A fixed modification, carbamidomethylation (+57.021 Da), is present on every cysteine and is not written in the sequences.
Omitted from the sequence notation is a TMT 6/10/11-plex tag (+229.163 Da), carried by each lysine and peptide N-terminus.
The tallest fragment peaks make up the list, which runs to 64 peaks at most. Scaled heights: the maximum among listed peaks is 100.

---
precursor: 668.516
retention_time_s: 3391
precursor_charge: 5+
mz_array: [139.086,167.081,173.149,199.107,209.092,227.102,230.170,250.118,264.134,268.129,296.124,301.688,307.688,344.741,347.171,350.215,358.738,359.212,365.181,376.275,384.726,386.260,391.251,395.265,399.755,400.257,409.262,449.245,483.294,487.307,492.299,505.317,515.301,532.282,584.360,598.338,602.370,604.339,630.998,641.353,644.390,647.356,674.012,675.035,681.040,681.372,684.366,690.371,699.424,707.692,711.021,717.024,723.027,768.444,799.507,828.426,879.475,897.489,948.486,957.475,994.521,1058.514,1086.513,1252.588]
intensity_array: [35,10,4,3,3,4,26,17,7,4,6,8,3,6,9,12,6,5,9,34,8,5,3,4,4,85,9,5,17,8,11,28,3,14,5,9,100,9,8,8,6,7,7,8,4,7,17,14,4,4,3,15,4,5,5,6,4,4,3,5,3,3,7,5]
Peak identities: internal-EP-CO = 199.107, internal-EP-H2O = 209.092, internal-EP = 227.102, whole tag = 230.170, y3 2+ = 301.688, y4 2+ = 350.215, b2 2+ = 358.738, b1 = 359.212, y1 = 376.275, y5-H3PO4 2+ = 384.726, b3-H3PO4 2+ = 400.257, b3 2+ = 449.245, y2-H2O = 487.307, y2 = 505.317, b5-H3PO4 2+ = 532.282, y3-H2O = 584.360, y3 = 602.370, y4 = 699.424, y5-H3PO4 = 768.444, b3-H3PO4 = 799.507, internal-PKEED = 828.426, b3-H2O = 879.475, b3 = 897.489, internal-PKEEDE = 957.475
Ranking:
1. EKT(+79.97)PS(+79.97)PKEEDEEPES(+79.97)PPEK: 95%
Matched intensity: 55%; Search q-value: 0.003; Source protein: Nuclear ubiquitous casein and cyclin-dependent kinase substrate 1 (NUCKS1, Q9H1E3); Taxon: Homo sapiens; Residues the ladder does not order: P4-S15

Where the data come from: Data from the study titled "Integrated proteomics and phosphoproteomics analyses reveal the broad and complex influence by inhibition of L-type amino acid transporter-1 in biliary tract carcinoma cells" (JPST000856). Organism: Homo sapiens. Conditions of this sample: strain: HuCCT1; material: biliary tract cancer cells; extract: IMAC phosphopeptide enrichment. The peptides result from digestion with trypsin. Instrument of acquisition: Q Exactive.